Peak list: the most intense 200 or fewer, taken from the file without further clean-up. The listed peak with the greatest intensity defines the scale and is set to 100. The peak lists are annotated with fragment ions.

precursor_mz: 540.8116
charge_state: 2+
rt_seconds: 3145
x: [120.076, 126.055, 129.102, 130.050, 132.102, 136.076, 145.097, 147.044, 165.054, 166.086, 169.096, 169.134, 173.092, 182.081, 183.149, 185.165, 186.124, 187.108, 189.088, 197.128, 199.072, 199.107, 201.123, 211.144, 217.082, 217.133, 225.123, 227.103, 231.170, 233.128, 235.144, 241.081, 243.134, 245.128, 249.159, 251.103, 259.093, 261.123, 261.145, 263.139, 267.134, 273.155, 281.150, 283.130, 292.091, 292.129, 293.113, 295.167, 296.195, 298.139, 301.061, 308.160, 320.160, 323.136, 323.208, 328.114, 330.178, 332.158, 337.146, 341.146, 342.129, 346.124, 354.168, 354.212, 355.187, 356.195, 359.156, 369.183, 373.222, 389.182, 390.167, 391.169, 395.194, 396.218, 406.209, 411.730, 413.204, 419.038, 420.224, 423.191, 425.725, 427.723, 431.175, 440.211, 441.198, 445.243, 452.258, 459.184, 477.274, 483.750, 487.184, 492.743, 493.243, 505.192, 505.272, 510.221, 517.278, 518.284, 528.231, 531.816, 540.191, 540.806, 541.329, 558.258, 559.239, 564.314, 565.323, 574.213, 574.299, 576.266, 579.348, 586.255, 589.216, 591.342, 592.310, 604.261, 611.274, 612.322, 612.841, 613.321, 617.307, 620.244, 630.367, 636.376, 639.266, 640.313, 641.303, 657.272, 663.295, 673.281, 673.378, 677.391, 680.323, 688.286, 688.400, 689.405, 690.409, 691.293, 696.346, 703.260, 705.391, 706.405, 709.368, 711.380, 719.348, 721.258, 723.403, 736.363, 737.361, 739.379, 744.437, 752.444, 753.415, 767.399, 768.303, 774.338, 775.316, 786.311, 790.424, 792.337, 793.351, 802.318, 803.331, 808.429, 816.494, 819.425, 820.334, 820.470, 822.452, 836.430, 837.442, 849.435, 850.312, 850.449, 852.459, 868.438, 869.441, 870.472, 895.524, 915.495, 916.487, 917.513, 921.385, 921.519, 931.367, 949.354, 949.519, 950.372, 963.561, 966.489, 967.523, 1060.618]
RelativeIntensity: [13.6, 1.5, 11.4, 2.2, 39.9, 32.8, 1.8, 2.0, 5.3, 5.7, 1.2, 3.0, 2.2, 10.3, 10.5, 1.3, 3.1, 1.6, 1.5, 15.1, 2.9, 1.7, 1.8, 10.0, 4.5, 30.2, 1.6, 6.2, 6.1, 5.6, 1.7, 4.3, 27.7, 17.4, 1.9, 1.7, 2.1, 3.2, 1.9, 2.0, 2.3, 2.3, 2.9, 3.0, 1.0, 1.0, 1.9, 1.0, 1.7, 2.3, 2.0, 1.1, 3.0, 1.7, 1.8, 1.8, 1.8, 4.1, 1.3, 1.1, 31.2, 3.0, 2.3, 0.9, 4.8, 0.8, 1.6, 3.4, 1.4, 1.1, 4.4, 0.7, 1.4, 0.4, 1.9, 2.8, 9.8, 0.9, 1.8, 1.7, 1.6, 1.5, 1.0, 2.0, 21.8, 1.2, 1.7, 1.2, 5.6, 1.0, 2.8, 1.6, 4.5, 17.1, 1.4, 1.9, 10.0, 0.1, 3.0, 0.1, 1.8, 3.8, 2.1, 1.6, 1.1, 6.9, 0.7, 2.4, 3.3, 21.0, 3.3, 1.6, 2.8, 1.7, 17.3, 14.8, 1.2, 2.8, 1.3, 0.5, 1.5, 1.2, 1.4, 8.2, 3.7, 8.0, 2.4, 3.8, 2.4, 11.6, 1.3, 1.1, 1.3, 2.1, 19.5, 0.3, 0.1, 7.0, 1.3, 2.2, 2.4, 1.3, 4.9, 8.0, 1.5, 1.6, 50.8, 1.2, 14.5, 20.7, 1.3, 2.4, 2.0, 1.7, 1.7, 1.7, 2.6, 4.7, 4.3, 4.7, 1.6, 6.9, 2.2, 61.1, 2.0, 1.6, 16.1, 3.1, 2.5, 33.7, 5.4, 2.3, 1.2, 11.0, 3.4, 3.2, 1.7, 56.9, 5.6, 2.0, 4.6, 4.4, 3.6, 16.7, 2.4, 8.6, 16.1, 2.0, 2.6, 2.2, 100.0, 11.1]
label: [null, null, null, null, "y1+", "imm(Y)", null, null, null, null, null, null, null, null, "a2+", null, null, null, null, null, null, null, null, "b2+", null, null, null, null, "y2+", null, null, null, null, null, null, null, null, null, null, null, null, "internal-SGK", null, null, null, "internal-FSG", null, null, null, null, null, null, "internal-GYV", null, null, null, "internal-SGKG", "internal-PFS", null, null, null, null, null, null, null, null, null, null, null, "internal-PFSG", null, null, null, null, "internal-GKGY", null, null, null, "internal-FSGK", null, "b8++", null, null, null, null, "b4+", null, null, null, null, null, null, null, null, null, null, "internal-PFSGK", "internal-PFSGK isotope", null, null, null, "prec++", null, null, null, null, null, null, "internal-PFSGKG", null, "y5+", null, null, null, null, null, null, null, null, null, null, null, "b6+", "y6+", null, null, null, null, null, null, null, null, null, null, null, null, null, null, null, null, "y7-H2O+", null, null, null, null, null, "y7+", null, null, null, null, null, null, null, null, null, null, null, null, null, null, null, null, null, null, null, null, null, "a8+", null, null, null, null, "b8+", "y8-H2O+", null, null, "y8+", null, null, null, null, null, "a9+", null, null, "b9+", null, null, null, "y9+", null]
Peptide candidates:
1. IPFSGKGYVL (confidence 0.99)
Modified residues: none | Monoisotopic mass: 1079.6015 Da | Error: +6.6 ppm | Matched intensity: 34% | Bonds covered: 8 of 9 | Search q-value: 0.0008 | Protein match: DNA-dependent metalloprotease SPRTN (SPRTN, Q9H040) | Residues: 251-260 | Observed mass: 1079.609 Da

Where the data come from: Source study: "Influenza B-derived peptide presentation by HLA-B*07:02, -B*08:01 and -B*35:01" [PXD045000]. Biological source: Homo sapiens. Proteolytic digestion was not part of the sample preparation. MS/MS acquired on Q Exactive.